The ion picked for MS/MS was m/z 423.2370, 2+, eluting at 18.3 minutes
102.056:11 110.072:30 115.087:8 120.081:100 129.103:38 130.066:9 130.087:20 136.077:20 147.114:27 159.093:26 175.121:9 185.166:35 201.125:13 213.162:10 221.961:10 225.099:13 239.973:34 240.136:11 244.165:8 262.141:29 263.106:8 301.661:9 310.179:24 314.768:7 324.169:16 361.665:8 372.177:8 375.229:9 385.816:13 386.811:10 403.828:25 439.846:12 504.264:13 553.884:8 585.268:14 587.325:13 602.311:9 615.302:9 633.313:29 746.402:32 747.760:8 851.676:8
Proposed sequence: VLEEIDK - 99%
Mass error: +6.2 ppm
Backbone bonds with an ion: 6 of 6
From protein: Heat shock protein 78, mitochondrial (HSP78, P33416)
Position in protein: 199-205
Taxon: Saccharomyces cerevisiae
Precursor neutral mass: 844.459 Da
Order not fixed by the main ion series: none
Peak labels:
102.056 immonium E
129.103 y1-18
130.087 y1-17
147.114 y1
185.166 a2
213.162 b2
262.141 y2
372.177 int LEE
375.229 y3
504.264 y4
615.302 y5-18
633.313 y5
746.402 y6

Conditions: The sample was obtained from Saccharomyces cerevisiae. The sample: material: mitochondria; genotype: wild type; method: Orbitrap Exploris 480, DDA positive mode. Peptides were generated by digestion with trypsin. Fragmentation: HCD.